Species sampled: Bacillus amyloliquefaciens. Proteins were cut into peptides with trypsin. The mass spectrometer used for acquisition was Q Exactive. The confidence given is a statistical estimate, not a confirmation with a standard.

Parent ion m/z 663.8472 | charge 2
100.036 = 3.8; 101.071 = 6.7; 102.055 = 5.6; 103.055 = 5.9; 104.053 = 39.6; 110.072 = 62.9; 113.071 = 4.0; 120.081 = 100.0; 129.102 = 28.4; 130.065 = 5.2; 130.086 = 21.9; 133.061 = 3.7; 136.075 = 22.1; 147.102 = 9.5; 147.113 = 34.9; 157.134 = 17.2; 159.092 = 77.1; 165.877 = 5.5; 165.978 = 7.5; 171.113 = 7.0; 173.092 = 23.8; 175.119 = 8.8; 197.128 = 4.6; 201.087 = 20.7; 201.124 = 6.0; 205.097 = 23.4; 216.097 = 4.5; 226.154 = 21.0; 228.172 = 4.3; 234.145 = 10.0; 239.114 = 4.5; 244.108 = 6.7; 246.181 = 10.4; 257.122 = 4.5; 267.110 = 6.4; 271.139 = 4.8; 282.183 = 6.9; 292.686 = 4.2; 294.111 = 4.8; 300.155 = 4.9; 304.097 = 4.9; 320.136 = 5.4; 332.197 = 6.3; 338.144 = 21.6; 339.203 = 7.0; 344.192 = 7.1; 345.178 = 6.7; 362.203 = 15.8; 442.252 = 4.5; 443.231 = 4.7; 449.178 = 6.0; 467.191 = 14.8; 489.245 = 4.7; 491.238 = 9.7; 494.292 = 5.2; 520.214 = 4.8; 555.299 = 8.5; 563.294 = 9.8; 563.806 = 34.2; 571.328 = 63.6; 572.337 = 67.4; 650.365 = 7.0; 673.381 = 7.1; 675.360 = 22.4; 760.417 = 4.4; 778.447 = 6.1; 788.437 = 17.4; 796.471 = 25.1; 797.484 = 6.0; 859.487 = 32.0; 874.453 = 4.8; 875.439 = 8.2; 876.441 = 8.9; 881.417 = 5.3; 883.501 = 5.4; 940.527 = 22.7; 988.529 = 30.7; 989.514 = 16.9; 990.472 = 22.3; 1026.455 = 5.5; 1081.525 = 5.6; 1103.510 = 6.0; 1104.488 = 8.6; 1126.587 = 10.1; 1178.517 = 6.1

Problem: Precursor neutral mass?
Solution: Neutral mass = 2 × (m/z − 1.00728) = 1325.680 Da.

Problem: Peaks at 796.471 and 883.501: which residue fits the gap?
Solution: It works out to 87.030, which fits serine (S) (residue mass 87.032).

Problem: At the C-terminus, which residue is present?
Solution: Residue: lysine (K).

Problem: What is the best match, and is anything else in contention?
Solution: AEWGSPKPPMVK
Match confidence: 99%

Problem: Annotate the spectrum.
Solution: 102.055 is E immonium | 104.053 is M immonium | 129.102 is y1-H2O | 130.086 is y1-NH3 | 147.113 is y1 | 159.092 is W immonium | 173.092 is a2 | 201.087 is b2 | 228.172 is y2-H2O | 246.181 is y2 | 442.252 is y8²⁺ | 555.299 is y10-NH3²⁺ | 563.806 is y10²⁺ | 571.328 is y5 | 650.365 is internal PKPPMV | 796.471 is y7 | 883.501 is y8 | 940.527 is y9 | 1081.525 is b10 | 1126.587 is y10
Looks chimeric with: FGMDDSTPIQSK (2+, m/z 663.30): 205.097 is b2 | 234.145 is y2 | 362.203 is y3 | 572.337 is y5 | 760.417 is y7 | 990.472 is y9